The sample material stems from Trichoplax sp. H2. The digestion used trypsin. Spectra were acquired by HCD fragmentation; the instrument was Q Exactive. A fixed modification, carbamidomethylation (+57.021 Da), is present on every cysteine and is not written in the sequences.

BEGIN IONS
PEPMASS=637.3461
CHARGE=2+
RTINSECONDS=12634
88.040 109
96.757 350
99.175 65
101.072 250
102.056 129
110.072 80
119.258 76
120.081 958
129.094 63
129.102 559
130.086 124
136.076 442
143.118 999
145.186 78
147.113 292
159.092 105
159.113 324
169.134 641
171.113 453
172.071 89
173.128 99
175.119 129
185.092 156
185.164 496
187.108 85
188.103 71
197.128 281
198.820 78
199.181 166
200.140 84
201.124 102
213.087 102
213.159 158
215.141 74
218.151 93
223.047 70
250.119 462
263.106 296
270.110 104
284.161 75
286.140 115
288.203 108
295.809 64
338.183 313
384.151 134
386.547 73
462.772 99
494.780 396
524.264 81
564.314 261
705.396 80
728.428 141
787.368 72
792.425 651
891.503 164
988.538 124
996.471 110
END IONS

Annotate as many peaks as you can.
y1 +K: 147.11
y2 +A: 218.15
y6: 705.40
y7 +S: 792.43
y8 +V: 891.50
y9 +P: 988.54
y9^2: 494.78
b2 +GI: 171.11
b3 +D: 286.14
y1-H2O: 129.10
y1-NH3: 130.09
y2-H2O: 200.14
y2-NH3: 201.12
y7-CH4SO: 728.43
a2: 143.12
PVS internal: 284.16
immonium D: 88.04

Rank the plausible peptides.
GIDPVSLNM[+15.9949]LAK (prob. 99%)

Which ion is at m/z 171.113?
For m/z 171.113, the assignment is b2: the first 2 residues (GI), charge 1+.

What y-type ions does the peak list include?
y1, y2, y6, y7, y8 and y9.